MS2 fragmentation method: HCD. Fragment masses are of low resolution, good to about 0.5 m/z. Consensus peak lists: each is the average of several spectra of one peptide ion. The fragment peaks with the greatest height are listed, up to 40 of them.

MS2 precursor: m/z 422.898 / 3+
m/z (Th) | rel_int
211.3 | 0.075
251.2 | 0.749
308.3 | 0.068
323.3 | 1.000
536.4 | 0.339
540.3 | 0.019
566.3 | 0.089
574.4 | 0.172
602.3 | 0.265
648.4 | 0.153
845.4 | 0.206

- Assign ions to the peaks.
  323.3: y(3) +L(+6.02)GK, 536.4: y(5) +NV, 251.2: b(2) +IH, 602.3: b(5) +TSY, 845.4: b(7) +EN, 648.4: y(6)-NH3, 211.3: b(4)-H2O++, 574.4: a(5)

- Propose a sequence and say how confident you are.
  IHTSYENVL(+6.02)GK 99%

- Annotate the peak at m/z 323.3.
  At m/z 323.3 the ion is y(3), which denotes the last 3 residues (LGK), charge 1+.